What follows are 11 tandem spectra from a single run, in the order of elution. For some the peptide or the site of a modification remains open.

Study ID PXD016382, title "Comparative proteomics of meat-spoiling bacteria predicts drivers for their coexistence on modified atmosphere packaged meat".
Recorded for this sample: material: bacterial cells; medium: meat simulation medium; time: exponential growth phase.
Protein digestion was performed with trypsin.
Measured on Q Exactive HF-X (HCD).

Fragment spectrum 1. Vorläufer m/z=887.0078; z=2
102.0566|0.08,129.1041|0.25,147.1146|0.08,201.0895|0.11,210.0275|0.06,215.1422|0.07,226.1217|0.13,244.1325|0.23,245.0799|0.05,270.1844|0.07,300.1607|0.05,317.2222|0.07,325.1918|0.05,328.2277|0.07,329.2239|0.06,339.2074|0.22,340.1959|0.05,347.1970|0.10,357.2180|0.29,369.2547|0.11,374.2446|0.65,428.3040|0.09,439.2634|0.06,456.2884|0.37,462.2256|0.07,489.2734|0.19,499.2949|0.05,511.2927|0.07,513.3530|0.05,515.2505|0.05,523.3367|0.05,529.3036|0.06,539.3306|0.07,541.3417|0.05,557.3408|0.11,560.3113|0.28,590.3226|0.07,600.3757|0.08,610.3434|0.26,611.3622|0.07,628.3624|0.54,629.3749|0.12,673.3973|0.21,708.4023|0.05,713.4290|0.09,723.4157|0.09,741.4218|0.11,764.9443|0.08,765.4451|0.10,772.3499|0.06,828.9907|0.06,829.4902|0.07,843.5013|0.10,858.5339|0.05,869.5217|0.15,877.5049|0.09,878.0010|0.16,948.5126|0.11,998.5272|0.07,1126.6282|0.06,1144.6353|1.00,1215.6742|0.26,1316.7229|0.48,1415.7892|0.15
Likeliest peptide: DKLVTAPVGTSLKDAEK at M+1
Certainty: 0.99
Monoisotopic mass: 1770.9727 Da | Protein's organism: Carnobacterium divergens | Observed mass: 1772.001 Da (M+1 peak)
Annotation: immonium E (102.0566), y1-H2O+ (129.1041), y1+ (147.1146), internal AE (201.0895), b2-H2O+ (226.1217), b2+ (244.1325), internal APVG (325.1918), a3+ (329.2239), b3-H2O+ (339.2074), y3+ (347.1970), b3+ (357.2180), b4-NH3+ (439.2634), b4+ (456.2884), y4+ (462.2256), b5-H2O+ (539.3306), b5+ (557.3408), y5+ (590.3226), y14++ (708.4023), y15++ (764.9443), y15++ isotope (765.4451), y16++ (828.9907), y16++ isotope (829.4902), parent-H2O++ (877.5049), parent-H2O++ isotope (878.0010), y9+ (948.5126), y11-H2O+ (1126.6282), y11+ (1144.6353), y12+ (1215.6742), y13+ (1316.7229), y14+ (1415.7892)

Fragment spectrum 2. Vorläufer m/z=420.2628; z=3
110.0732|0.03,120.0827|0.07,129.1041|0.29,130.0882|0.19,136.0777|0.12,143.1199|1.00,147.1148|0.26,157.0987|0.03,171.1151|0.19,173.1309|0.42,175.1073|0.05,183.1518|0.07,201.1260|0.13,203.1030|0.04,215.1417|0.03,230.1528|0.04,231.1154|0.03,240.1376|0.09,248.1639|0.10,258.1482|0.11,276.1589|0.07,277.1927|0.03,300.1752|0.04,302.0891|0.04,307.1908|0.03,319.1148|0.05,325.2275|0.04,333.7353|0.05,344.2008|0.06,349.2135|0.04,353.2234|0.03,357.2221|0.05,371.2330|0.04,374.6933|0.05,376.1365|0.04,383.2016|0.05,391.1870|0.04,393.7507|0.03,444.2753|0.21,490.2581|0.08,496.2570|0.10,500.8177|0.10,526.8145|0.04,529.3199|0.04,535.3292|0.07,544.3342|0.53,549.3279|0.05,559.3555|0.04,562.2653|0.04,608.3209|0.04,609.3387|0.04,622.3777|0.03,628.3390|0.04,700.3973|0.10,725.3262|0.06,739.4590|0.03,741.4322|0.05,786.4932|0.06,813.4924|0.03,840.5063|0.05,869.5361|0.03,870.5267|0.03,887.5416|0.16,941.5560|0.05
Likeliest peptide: GLSLTARPLTTK at M+1
Certainty: 0.99
Monoisotopic mass: 1256.7452 Da | Protein's organism: Carnobacterium divergens | Observed mass: 1257.767 Da (M+1 peak)
Annotation: y1-H2O+ (129.1041), y1-NH3+ (130.0882), a2+ (143.1199), y1+ (147.1148), b2+ (171.1151), internal LS-CO (173.1309), y3++ (175.1073), internal LS (201.1260), internal LT (215.1417), a3+ (230.1528), b3-H2O+ (240.1376), y2+ (248.1639), b3+ (258.1482), y3+ (349.2135), b4-H2O+ (353.2234), b4+ (371.2330), y7++ (393.7507), y8++ (444.2753), y9++ (500.8177), y10-H2O++ (535.3292), y10++ (544.3342), y5+ (559.3555), y7+ (786.4932), y8-H2O+ (869.5361), y8+ (887.5416)

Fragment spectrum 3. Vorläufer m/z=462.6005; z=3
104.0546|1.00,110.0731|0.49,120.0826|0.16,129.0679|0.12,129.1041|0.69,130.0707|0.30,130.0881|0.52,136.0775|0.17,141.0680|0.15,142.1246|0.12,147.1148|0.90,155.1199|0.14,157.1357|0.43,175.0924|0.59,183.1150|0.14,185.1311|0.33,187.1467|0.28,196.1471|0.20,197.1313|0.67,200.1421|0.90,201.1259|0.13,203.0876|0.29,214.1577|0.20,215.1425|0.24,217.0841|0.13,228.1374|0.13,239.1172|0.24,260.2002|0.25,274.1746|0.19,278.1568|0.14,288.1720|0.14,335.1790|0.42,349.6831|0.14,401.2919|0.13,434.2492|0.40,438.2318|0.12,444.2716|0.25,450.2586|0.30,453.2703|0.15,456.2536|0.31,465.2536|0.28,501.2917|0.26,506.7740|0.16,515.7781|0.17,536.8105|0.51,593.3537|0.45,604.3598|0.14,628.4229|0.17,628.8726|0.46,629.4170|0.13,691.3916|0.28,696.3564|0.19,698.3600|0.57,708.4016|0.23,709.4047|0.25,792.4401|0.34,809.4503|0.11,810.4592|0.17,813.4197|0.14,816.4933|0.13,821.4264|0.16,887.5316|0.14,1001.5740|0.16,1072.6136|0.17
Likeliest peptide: QLLTHTSGIVGMK at M+1
Certainty: 0.99
Monoisotopic mass: 1383.7544 Da | Observed mass: 1384.780 Da (M+1 peak)
Annotation: immonium M (104.0546), immonium H (110.0731), y1-H2O+ (129.1041), y1-NH3+ (130.0881), y1+ (147.1148), a2+ (214.1577), y5++ (274.1746), y2+ (278.1568), b5-H2O++ (288.1720), y3+ (335.1790), y4+ (434.2492), y9++ (465.2536), y10-H2O++ (506.7740), y10++ (515.7781), b5+ (593.3537), y6+ (604.3598), y7+ (691.3916), y8+ (792.4401), b8-NH3+ (821.4264)

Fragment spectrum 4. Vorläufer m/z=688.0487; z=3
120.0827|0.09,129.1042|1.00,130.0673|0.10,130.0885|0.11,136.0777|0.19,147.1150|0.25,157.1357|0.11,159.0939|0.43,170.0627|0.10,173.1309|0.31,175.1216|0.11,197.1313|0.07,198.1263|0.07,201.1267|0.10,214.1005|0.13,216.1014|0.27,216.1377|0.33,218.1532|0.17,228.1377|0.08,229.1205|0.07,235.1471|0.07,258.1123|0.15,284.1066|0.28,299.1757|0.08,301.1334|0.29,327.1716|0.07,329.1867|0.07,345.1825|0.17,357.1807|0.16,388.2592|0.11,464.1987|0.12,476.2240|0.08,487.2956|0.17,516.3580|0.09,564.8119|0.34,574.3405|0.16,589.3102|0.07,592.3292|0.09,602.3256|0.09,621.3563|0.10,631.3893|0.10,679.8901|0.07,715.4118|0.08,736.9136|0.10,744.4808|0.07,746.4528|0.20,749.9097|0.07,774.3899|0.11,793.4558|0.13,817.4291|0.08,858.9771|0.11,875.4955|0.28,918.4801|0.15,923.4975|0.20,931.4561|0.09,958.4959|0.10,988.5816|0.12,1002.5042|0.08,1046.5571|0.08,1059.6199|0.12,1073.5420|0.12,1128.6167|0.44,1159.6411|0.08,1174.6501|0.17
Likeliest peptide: SKEMLNALDALETEKGIAK at M+1
Certainty: 0.99
Monoisotopic mass: 2060.0824 Da | Observed mass: 2061.124 Da (M+1 peak)
Annotation: y1-H2O+ (129.1042), y1-NH3+ (130.0885), y1+ (147.1150), b2-H2O+ (198.1263), y2-NH3+ (201.1267), b2+ (216.1377), y2+ (218.1532), internal LNA (299.1757), b3-H2O+ (327.1716), b3+ (345.1825), y4+ (388.2592), b4+ (476.2240), y5+ (516.3580), b5+ (589.3102), y13++ (679.8901), y14++ (736.9136), y7+ (746.4528), b7+ (774.3899), y15++ (793.4558), y16++ (858.9771), y8+ (875.4955), y17++ (923.4975), y9+ (988.5816), b9+ (1002.5042), y10+ (1059.6199), b10+ (1073.5420), y11+ (1174.6501)

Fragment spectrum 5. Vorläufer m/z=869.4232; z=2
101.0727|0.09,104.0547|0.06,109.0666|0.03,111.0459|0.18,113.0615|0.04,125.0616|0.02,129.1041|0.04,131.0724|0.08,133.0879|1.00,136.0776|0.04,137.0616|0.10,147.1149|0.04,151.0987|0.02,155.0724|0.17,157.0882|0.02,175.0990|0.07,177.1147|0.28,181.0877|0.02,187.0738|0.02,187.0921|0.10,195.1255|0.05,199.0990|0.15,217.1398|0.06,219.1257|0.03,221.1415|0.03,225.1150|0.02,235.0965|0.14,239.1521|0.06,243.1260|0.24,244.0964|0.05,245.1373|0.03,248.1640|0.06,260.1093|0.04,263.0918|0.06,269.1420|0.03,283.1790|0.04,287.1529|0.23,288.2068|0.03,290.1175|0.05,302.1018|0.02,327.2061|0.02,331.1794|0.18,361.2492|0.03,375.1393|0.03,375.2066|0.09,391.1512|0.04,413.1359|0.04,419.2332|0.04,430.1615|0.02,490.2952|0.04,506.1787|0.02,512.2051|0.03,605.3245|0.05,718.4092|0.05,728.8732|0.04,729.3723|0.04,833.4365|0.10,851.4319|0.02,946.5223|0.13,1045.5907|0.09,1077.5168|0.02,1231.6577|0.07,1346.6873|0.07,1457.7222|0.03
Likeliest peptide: MMQDGEVLDIDEITK at M+1
Certainty: 0.99
Monoisotopic mass: 1735.8008 Da | Protein's organism: Carnobacterium divergens | Observed mass: 1736.832 Da (M+1 peak)
Annotation: immonium Q (101.0727), immonium M (104.0547), y1-H2O+ (129.1041), y1+ (147.1149), a2+ (235.0965), y2+ (248.1640), b2+ (263.0918), internal DGE (302.1018), y3+ (361.2492), internal MQD (375.1393), b3+ (391.1512), internal QDGE (430.1615), y4+ (490.2952), b4+ (506.1787), y5+ (605.3245), y6+ (718.4092), y13-H2O++ (728.8732), y13-H2O++ isotope (729.3723), y7+ (833.4365), y8+ (946.5223), y9+ (1045.5907), y11+ (1231.6577), y12+ (1346.6873), y13-NH3+ (1457.7222)

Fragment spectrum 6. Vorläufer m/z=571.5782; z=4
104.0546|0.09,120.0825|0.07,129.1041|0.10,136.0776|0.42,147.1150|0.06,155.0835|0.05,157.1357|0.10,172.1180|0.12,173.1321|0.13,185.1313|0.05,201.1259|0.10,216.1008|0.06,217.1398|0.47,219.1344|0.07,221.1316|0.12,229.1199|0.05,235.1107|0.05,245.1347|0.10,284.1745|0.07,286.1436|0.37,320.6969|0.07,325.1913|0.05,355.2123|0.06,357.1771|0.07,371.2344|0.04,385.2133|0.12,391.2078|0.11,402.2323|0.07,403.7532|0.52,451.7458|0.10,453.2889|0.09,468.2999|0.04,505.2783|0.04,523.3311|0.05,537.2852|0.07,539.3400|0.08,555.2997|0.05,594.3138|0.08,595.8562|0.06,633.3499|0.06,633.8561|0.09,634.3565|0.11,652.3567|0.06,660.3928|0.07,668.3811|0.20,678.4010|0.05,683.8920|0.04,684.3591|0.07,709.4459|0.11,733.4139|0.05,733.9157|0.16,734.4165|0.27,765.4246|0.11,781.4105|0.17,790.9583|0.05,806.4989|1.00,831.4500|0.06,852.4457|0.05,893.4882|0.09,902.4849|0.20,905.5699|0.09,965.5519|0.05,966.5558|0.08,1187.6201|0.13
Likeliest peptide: ALKMHGGISKDQLATENVAAVK at M+2
Certainty: 0.50
Close rivals: other (prob. 0.50)
Observed mass: 2282.284 Da (M+2 peak)
Annotation: immonium M (104.0546), y1+ (147.1150), a2+ (157.1357), y9++ (451.7458), y8+ (831.4500), y9+ (902.4849)

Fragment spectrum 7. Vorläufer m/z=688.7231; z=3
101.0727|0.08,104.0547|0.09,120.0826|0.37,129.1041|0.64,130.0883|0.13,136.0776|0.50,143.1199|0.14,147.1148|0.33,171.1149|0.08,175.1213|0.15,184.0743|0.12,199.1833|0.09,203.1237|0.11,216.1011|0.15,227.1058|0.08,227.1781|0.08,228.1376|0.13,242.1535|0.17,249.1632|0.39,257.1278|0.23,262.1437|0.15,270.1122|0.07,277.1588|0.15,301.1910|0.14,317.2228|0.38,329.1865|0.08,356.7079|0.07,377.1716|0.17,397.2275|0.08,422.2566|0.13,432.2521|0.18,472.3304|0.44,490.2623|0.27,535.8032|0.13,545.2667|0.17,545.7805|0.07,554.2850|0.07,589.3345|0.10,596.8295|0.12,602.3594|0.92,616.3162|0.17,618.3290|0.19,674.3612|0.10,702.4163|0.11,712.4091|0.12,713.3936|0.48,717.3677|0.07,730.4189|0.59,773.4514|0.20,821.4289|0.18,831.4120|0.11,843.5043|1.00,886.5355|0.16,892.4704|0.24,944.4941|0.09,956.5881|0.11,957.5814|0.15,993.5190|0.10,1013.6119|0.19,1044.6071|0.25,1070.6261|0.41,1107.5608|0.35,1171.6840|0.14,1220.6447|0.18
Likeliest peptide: YLKGPDFATGGILQGLDGIK at M+1
Certainty: 0.99
Monoisotopic mass: 2062.1099 Da | Protein's organism: Carnobacterium divergens | Observed mass: 2063.147 Da (M+1 peak)
Annotation: immonium Q (101.0727), immonium F (120.0826), y1-H2O+ (129.1041), y1-NH3+ (130.0883), immonium Y (136.0776), internal GI-CO (143.1199), y1+ (147.1148), internal GI (171.1149), internal IL-CO (199.1833), internal TGG (216.1011), internal IL (227.1781), internal GGI (228.1376), internal LQ (242.1535), a2+ (249.1632), internal GPD (270.1122), b2+ (277.1588), y3+ (317.2228), internal TGGI (329.1865), y7-H2O++ (356.7079), y8++ (422.2566), y4+ (432.2521), b11++ (554.2850), y6+ (602.3594), b6+ (674.3612), y7-H2O+ (712.4091), y7-NH3+ (713.3936), y7+ (730.4189), b7+ (821.4289), y8+ (843.5043), b8+ (892.4704), y9+ (956.5881), b9+ (993.5190), y10+ (1013.6119), y11+ (1070.6261), b11+ (1107.5608), y12+ (1171.6840), b12+ (1220.6447)

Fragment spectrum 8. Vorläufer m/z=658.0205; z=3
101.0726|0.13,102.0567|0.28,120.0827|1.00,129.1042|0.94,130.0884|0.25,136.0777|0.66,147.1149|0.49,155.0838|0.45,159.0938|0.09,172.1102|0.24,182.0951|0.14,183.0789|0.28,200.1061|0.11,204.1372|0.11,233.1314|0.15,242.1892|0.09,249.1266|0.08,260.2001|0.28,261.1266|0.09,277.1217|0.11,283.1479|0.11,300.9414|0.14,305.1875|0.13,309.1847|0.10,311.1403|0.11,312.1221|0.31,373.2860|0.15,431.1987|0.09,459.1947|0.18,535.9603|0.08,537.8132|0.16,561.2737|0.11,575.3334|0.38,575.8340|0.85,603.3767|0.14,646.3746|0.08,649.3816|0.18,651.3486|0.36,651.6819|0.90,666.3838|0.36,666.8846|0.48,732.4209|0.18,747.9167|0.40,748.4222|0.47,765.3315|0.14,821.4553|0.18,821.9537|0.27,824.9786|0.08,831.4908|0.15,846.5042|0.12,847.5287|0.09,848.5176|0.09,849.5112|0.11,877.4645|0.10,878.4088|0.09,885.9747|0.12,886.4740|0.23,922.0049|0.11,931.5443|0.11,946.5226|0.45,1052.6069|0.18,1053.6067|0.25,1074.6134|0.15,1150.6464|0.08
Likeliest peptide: QAEFYGSLKDVETELLK at M+2
Certainty: 0.99
Monoisotopic mass: 1969.0044 Da | Observed mass: 1971.040 Da (M+2 peak)
Annotation: a1+ (101.0726), immonium E (102.0567), immonium F (120.0827), y1-H2O+ (129.1042), y1-NH3+ (130.0884), immonium Y (136.0777), y1+ (147.1149), a2+ (172.1102), b2-H2O+ (182.0951), b2-NH3+ (183.0789), b2+ (200.1061), y2-H2O+ (242.1892), internal EF-CO (249.1266), y2+ (260.2001), internal EF (277.1217), b3-H2O+ (311.1403), b3-NH3+ (312.1221), y3+ (373.2860), b4-NH3+ (459.1947), y9++ (537.8132), b10-H2O++ (561.2737), y5+ (603.3767), parent-H2O+++ (651.3486), parent-NH3+++ (651.6819), y12++ (666.3838), y12++ isotope (666.8846), y6+ (732.4209), y13++ (747.9167), y13++ isotope (748.4222), b7-H2O+ (765.3315), y14++ (821.4553), y14++ isotope (821.9537), y7+ (831.4908), y15-NH3++ (877.4645), b8-H2O+ (878.4088), y15++ (885.9747), y15++ isotope (886.4740), y8+ (946.5226), y9+ (1074.6134)

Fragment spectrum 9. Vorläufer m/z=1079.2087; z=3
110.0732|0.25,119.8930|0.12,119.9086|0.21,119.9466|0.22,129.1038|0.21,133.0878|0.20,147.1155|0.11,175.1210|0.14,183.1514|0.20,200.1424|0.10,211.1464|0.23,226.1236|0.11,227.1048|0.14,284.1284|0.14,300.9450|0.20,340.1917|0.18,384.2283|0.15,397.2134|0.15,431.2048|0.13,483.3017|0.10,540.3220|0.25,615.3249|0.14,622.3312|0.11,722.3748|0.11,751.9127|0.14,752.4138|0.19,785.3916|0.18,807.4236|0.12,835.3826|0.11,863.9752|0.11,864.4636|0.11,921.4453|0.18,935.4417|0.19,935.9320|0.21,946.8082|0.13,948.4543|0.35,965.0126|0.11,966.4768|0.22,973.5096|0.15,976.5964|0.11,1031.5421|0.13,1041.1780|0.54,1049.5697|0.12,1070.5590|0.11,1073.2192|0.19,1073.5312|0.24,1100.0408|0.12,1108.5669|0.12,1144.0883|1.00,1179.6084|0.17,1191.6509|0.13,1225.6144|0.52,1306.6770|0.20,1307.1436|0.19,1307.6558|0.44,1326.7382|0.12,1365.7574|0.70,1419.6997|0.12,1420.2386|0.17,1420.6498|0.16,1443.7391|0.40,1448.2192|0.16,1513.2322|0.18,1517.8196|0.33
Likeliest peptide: LPEGPQYYPEDQVTDHPEYFIVSELIR at M+1
Certainty: 0.90
Monoisotopic mass: 3233.5557 Da | Protein's organism: Carnobacterium divergens | Observed mass: 3234.604 Da (M+1 peak)
Annotation: immonium H (110.0732), y1+ (175.1210), a2+ (183.1514), b2+ (211.1464), internal PEG (284.1284), b3+ (340.1917), b4+ (397.2134), b6+ (622.3312), y12++ (751.9127), y12++ isotope (752.4138), b7+ (785.3916), b8+ (948.4543), y16-NH3++ (965.0126), y16++ (973.5096), y8+ (976.5964), y26+++ (1041.1780), y19++ (1144.0883), y20++ (1225.6144), y21++ (1307.1436), y21++ isotope (1307.6558), y11+ (1365.7574), y23++ (1419.6997), y24++ (1448.2192)

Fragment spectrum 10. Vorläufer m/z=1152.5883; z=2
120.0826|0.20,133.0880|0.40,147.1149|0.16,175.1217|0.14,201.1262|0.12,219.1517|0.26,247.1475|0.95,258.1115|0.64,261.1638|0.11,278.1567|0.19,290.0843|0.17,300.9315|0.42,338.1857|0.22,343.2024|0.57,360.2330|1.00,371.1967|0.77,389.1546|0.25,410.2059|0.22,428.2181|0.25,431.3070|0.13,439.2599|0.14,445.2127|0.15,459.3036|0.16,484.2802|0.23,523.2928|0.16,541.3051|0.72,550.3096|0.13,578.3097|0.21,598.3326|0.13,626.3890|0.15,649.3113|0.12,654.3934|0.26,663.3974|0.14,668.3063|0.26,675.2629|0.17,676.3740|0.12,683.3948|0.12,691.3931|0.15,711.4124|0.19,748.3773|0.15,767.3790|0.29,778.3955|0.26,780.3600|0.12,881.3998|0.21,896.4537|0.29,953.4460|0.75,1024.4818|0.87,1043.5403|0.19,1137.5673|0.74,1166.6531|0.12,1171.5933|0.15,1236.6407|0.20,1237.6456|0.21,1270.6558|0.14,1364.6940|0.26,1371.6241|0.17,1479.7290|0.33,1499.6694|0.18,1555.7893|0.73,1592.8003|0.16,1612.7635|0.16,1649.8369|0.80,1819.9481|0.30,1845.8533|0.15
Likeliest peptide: IGPFYILQDDFLTSSESNTR at M+1
Certainty: 0.85
Close rivals: other (prob. 0.15)
Monoisotopic mass: 2302.1117 Da | Observed mass: 2303.162 Da (M+1 peak)
Annotation: immonium F (120.0826), y1+ (175.1217), a5+ (550.3096), b5+ (578.3097), a6+ (663.3974), b6+ (691.3931), y7+ (780.3600), y8+ (881.3998), y12+ (1371.6241), y13+ (1499.6694), y14+ (1612.7635)

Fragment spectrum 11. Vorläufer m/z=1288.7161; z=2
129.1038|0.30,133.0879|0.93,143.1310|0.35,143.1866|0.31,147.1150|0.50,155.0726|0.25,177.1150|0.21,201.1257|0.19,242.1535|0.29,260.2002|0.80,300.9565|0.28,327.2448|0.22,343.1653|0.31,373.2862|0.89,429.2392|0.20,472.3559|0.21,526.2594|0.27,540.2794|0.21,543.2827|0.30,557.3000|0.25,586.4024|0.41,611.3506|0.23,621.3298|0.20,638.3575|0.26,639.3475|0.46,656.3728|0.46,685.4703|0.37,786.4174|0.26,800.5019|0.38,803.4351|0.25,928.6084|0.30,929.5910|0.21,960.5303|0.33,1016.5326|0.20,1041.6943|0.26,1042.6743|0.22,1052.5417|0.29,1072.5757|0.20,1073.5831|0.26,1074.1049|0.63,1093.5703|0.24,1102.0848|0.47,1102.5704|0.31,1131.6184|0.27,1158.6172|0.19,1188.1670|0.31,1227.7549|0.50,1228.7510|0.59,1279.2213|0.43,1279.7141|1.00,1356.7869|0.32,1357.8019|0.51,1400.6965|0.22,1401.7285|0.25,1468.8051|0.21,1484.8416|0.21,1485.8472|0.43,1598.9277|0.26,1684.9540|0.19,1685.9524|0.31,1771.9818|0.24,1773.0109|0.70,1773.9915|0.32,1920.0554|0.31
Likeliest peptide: VTLDNLFSSLQ[+0.9840]EGELKDVNVIIK at M+1
Certainty: 0.90
Monoisotopic mass: 2574.3792 Da | Protein's organism: Carnobacterium divergens | Observed mass: 2575.418 Da (M+1 peak)
Annotation: y1-H2O+ (129.1038), y1+ (147.1150), b2+ (201.1257), y2+ (260.2002), internal LDN (343.1653), y3+ (373.2862), b4+ (429.2392), y4+ (472.3559), b5-NH3+ (526.2594), b5+ (543.2827), y5+ (586.4024), b6-H2O+ (638.3575), b6-NH3+ (639.3475), b6+ (656.3728), y6+ (685.4703), b7-NH3+ (786.4174), y7+ (800.5019), b7+ (803.4351), y8+ (928.6084), y17++ (960.5303), y9+ (1041.6943), b19++ (1052.5417), b10-H2O+ (1072.5757), b10-NH3+ (1073.5831), y19++ (1074.1049), b20-NH3++ (1093.5703), b20++ (1102.0848), y20++ (1131.6184), b21++ (1158.6172), y21++ (1188.1670), y11+ (1227.7549), y11+ isotope (1228.7510), parent-H2O++ (1279.2213), parent-NH3++ (1279.7141), y12+ (1356.7869), y12+ isotope (1357.8019), y13-NH3+ (1468.8051), y13+ (1485.8472), y14+ (1598.9277), y15+ (1685.9524), y16+ (1773.0109), y17+ (1920.0554)